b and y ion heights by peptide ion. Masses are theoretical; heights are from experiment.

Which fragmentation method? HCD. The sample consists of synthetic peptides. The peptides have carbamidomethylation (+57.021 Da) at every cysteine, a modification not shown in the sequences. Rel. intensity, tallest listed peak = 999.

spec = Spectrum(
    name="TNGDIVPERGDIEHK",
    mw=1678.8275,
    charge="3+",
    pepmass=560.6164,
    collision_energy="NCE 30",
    data={147.113: (90, "y(1)"), 216.098: (265, "b(2)"), 273.119: (40, "b(3)"), 284.172: (198, "y(2)"), 388.146: (35, "b(4)"), 413.214: (11, "y(3)"), 427.728: (11, "y(7)++"), 492.249: (15, "y(8)++"), 501.230: (17, "b(5)"), 526.298: (83, "y(4)"), 540.775: (877, "y(9)++"), 590.309: (613, "y(10)++"), 646.852: (528, "y(11)++"), 698.347: (10, "y(6)"), 704.365: (187, "y(12)++"), 732.876: (999, "y(13)++"), 789.897: (221, "y(14)++"), 854.448: (12, "y(7)"), 1080.543: (164, "y(9)")}
)

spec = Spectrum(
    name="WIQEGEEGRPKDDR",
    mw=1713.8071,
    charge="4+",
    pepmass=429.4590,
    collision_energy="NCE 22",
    data={175.119: (267, "y(1)"), 290.146: (181, "y(2)"), 300.171: (187, "b(2)"), 324.833: (112, "y(8)+++"), 386.855: (372, "y(10)+++"), 422.225: (436, "y(7)++"), 472.555: (950, "y(12)+++"), 486.746: (999, "y(8)++"), 510.250: (640, "y(13)+++"), 551.268: (298, "y(9)++"), 579.779: (480, "y(10)++"), 644.300: (212, "y(11)++")}
)

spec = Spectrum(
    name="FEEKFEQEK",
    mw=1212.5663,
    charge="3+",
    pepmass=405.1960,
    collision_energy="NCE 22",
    data={147.113: (78, "y(1)"), 276.155: (27, "y(2)"), 277.118: (258, "b(2)"), 340.666: (25, "y(5)++"), 341.166: (20, "b(5)++"), 404.214: (62, "y(3)"), 404.714: (205, "y(6)++"), 405.687: (14, "b(6)++"), 406.161: (15, "b(3)"), 469.235: (818, "y(7)++"), 533.257: (127, "y(4)"), 533.756: (999, "y(8)++"), 534.256: (622, "b(4)"), 680.325: (245, "y(5)"), 681.324: (95, "b(5)"), 808.420: (42, "y(6)"), 810.367: (13, "b(6)"), 938.425: (11, "b(7)")}
)

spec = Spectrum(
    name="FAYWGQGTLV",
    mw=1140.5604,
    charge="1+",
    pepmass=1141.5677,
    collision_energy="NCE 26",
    data={382.176: (552, "b(3)"), 389.239: (78, "y(4)"), 517.298: (476, "y(5)"), 568.255: (439, "b(4)"), 574.320: (904, "y(6)"), 625.277: (558, "b(5)"), 753.336: (900, "b(6)"), 760.399: (999, "y(7)"), 810.357: (411, "b(7)"), 911.405: (761, "b(8)"), 923.462: (481, "y(8)"), 1024.489: (661, "b(9)")}
)

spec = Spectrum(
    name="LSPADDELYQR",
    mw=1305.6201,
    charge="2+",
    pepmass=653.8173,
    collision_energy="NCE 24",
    data={175.119: (8, "y(1)"), 201.123: (36, "b(2)"), 298.176: (1, "b(3)"), 303.178: (9, "y(2)"), 369.213: (5, "b(4)"), 466.241: (19, "y(3)"), 484.240: (3, "b(5)"), 505.233: (1, "y(8)++"), 553.759: (999, "y(9)++"), 579.325: (12, "y(4)"), 597.275: (62, "y(10)++"), 599.267: (1, "b(6)"), 708.367: (12, "y(5)"), 728.310: (3, "b(7)"), 823.394: (15, "y(6)"), 841.394: (1, "b(8)"), 938.421: (37, "y(7)"), 1004.457: (1, "b(9)"), 1009.458: (22, "y(8)"), 1106.511: (56, "y(9)"), 1132.516: (1, "b(10)"), 1193.543: (5, "y(10)")}
)

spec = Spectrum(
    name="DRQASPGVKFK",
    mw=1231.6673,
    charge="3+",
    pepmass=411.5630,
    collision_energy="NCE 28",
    data={147.113: (60, "y(1)"), 200.601: (62, "b(3)++"), 211.642: (7, "y(3)++"), 236.119: (105, "b(4)++"), 261.176: (22, "y(4)++"), 272.135: (65, "b(2)"), 279.635: (254, "b(5)++"), 289.687: (8, "y(5)++"), 294.181: (130, "y(2)"), 328.162: (15, "b(6)++"), 338.213: (999, "y(6)++"), 356.672: (17, "b(7)++"), 381.729: (63, "y(7)++"), 400.194: (380, "b(3)"), 422.276: (137, "y(3)"), 470.254: (4, "b(9)++"), 471.231: (670, "b(4)"), 481.277: (2, "y(9)++"), 521.345: (70, "y(4)"), 543.788: (29, "b(10)++"), 558.263: (511, "b(5)"), 578.366: (300, "y(5)"), 675.419: (481, "y(6)"), 712.337: (49, "b(7)"), 762.451: (17, "y(7)"), 811.406: (28, "b(8)"), 833.488: (2, "y(8)"), 939.501: (2, "b(9)")}
)

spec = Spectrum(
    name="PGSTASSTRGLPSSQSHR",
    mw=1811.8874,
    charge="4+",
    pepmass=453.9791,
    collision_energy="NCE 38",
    data={155.081: (517, "b(2)"), 156.593: (90, "y(2)++"), 175.119: (922, "y(1)"), 200.109: (84, "y(3)++"), 242.114: (323, "b(3)"), 312.178: (277, "y(2)"), 343.161: (99, "b(4)"), 351.170: (22, "y(6)++"), 399.210: (999, "y(3)"), 399.696: (55, "y(7)++"), 414.198: (117, "b(5)"), 423.209: (73, "b(9)++"), 451.720: (397, "b(10)++"), 501.230: (15, "b(6)"), 508.262: (244, "b(11)++"), 527.268: (387, "y(4)"), 556.788: (14, "b(12)++"), 562.800: (24, "y(10)++"), 613.323: (24, "y(11)++"), 614.300: (435, "y(5)"), 656.839: (186, "y(12)++"), 700.355: (700, "y(13)++"), 701.333: (490, "y(6)"), 735.874: (536, "y(14)++"), 786.398: (247, "y(15)++"), 798.385: (385, "y(7)"), 902.433: (72, "b(10)"), 968.491: (84, "y(9)"), 1015.517: (69, "b(11)")}
)

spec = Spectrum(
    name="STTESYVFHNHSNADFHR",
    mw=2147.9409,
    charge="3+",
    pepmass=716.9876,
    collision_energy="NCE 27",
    data={175.119: (106, "y(1)"), 189.087: (257, "b(2)"), 290.135: (57, "b(3)"), 419.177: (66, "b(4)"), 423.696: (67, "y(7)++"), 459.246: (174, "y(3)"), 549.247: (111, "y(9)++"), 617.777: (159, "y(10)++"), 645.310: (54, "y(5)"), 691.311: (449, "y(11)++"), 740.845: (486, "y(12)++"), 759.353: (123, "y(6)"), 822.377: (331, "y(13)++"), 846.385: (173, "y(7)"), 865.893: (838, "y(14)++"), 930.414: (500, "y(15)++"), 980.938: (999, "y(16)++"), 983.444: (76, "y(8)"), 1097.487: (111, "y(9)"), 1234.546: (58, "y(10)")}
)

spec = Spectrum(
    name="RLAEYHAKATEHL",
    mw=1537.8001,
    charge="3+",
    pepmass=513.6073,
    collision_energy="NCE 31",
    data={132.102: (94, "y(1)"), 269.161: (390, "y(2)"), 341.230: (48, "b(3)"), 349.695: (50, "y(6)++"), 385.214: (155, "y(7)++"), 385.701: (999, "b(6)++"), 398.203: (46, "y(3)"), 421.219: (285, "b(7)++"), 453.743: (94, "y(8)++"), 485.267: (284, "b(8)++"), 499.251: (118, "y(4)"), 520.785: (139, "b(9)++"), 535.275: (276, "y(9)++"), 570.288: (321, "y(5)"), 571.309: (147, "b(10)++"), 633.336: (736, "b(5)"), 635.831: (413, "b(11)++"), 691.857: (45, "y(12)++"), 698.383: (406, "y(6)"), 704.360: (276, "b(12)++"), 769.420: (393, "y(7)"), 770.394: (342, "b(6)"), 841.432: (104, "b(7)")}
)

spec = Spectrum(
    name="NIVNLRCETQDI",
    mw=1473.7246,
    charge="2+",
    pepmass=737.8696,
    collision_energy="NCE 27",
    data={132.102: (116, "y(1)"), 228.134: (903, "b(2)"), 247.129: (288, "y(2)"), 327.203: (423, "b(3)"), 441.246: (105, "b(4)"), 554.330: (83, "b(5)"), 672.322: (222, "b(11)++"), 710.431: (132, "b(6)"), 870.461: (94, "b(7)"), 921.409: (248, "y(7)"), 999.504: (356, "b(8)"), 1034.494: (227, "y(8)"), 1100.552: (332, "b(9)"), 1148.536: (800, "y(9)"), 1228.610: (200, "b(10)"), 1247.605: (999, "y(10)")}
)

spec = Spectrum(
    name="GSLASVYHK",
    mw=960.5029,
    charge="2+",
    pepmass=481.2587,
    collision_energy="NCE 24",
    data={145.061: (111, "b(2)"), 147.113: (148, "y(1)"), 258.145: (323, "b(3)"), 284.172: (142, "y(2)"), 317.171: (21, "y(5)++"), 329.182: (240, "b(4)"), 352.690: (146, "y(6)++"), 409.232: (858, "y(7)++"), 416.214: (47, "b(5)"), 447.235: (194, "y(3)"), 452.748: (222, "y(8)++"), 515.282: (23, "b(6)"), 546.303: (179, "y(4)"), 633.336: (934, "y(5)"), 678.346: (10, "b(7)"), 704.373: (999, "y(6)"), 815.405: (78, "b(8)"), 817.457: (175, "y(7)")}
)

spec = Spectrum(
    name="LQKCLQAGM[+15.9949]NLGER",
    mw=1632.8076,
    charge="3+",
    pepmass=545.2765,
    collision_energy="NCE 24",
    data={175.119: (48, "y(1)"), 242.150: (297, "b(2)"), 294.659: (8, "y(5)++"), 304.162: (23, "y(2)"), 322.183: (10, "b(5)++"), 361.183: (353, "y(3)"), 368.176: (70, "y(6)++"), 370.245: (10, "b(3)"), 386.213: (118, "b(6)++"), 396.687: (106, "y(7)++"), 421.731: (94, "b(7)++"), 432.206: (166, "y(8)++"), 450.242: (48, "b(8)++"), 474.267: (107, "y(4)"), 496.235: (86, "y(9)++"), 523.760: (49, "b(9)++"), 530.276: (95, "b(4)"), 552.777: (19, "y(10)++"), 580.781: (75, "b(10)++"), 588.310: (302, "y(5)"), 632.792: (63, "y(11)++"), 637.323: (78, "b(11)++"), 643.360: (78, "b(5)"), 665.834: (20, "b(12)++"), 696.840: (999, "y(12)++"), 730.355: (12, "b(13)++"), 735.345: (138, "y(6)"), 760.869: (327, "y(13)++"), 771.418: (108, "b(6)"), 792.367: (364, "y(7)"), 842.455: (66, "b(7)"), 863.404: (376, "y(8)"), 899.477: (23, "b(8)"), 991.463: (29, "y(9)")}
)

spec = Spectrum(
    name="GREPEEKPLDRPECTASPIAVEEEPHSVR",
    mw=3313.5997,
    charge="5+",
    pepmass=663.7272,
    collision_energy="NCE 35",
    data={175.119: (145, "y(1)"), 214.130: (50, "b(2)"), 220.616: (9, "b(4)++"), 249.643: (108, "y(4)++"), 274.187: (50, "y(2)"), 285.138: (13, "b(5)++"), 298.169: (319, "y(5)++"), 328.158: (6, "y(8)+++"), 343.172: (153, "b(3)"), 349.659: (7, "b(6)++"), 361.219: (202, "y(3)"), 362.690: (8, "y(6)++"), 413.706: (20, "b(7)++"), 427.212: (38, "y(7)++"), 440.225: (41, "b(4)"), 454.905: (42, "y(12)+++"), 462.233: (44, "b(8)++"), 483.916: (8, "y(13)+++"), 491.733: (61, "y(8)++"), 498.278: (154, "y(4)"), 511.927: (19, "b(13)+++"), 518.775: (19, "b(9)++"), 541.267: (178, "y(9)++"), 541.278: (178, "y(15)+++"), 565.270: (83, "b(14)+++"), 569.268: (317, "b(5)"), 576.288: (23, "b(10)++"), 576.786: (90, "y(10)++"), 595.331: (999, "y(5)"), 598.953: (131, "b(15)+++"), 622.632: (203, "b(16)+++"), 633.328: (40, "y(11)++"), 637.635: (10, "y(17)+++"), 651.643: (434, "b(17)+++"), 654.339: (55, "b(11)++"), 681.854: (54, "y(12)++"), 683.993: (132, "b(18)+++"), 698.310: (369, "b(6)"), 721.688: (38, "b(19)+++"), 722.020: (49, "y(19)+++"), 724.374: (202, "y(6)"), 725.370: (83, "y(13)++"), 745.367: (40, "b(20)+++"), 767.386: (38, "b(13)++"), 826.405: (189, "b(7)"), 853.416: (299, "y(7)"), 897.926: (43, "b(15)++"), 933.444: (104, "b(16)++"), 955.949: (17, "y(17)++"), 976.960: (237, "b(17)++"), 982.459: (350, "y(8)"), 1025.487: (11, "b(18)++"), 1081.527: (164, "y(9)"), 1082.029: (53, "b(19)++"), 1082.526: (164, "y(19)++"), 1117.547: (87, "b(20)++"), 1151.569: (27, "b(10)"), 1152.564: (203, "y(10)"), 1265.648: (24, "y(11)"), 1362.701: (12, "y(12)")}
)